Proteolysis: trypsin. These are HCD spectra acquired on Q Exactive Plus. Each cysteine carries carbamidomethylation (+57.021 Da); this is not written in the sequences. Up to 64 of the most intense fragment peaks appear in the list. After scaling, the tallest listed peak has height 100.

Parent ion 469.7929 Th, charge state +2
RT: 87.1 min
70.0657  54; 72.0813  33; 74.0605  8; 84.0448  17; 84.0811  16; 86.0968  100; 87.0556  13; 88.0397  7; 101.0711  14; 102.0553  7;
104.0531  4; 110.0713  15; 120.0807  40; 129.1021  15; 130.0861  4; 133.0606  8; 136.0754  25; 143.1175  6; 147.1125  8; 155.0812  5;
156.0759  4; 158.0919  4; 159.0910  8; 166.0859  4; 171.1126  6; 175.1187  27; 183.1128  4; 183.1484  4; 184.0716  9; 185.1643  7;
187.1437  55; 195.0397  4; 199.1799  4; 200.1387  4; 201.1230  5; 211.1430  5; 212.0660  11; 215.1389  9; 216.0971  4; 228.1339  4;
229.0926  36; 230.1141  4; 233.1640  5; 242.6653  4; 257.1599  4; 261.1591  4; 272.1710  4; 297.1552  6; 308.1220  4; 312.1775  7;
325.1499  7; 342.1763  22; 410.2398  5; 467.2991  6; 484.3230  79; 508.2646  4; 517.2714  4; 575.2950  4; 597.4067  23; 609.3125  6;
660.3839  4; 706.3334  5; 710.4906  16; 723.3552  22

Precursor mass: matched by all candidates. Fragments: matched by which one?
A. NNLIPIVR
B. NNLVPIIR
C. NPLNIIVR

Answer: A
The counts of b and y ions that match are 7 for A, 5 for B and 1 for C.

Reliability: 0.98
Labelled peaks: 86.0968 immonium L/I, 484.3230 y4, 70.0657 immonium P, 229.0926 b2, 72.0813 immonium V, 175.1187 y1, 597.4067 y5, 342.1763 b3, 710.4906 y6, 87.0556 a1, 212.0660 b2-NH3, 325.1499 b3-NH3, 467.2991 y4-NH3, 211.1430 int IP, 183.1484 int IP-CO, 242.6653 y4^2+, 228.1339 int NL, 200.1387 int NL-CO, 257.1599 y2-NH3, 158.0919 y1-NH3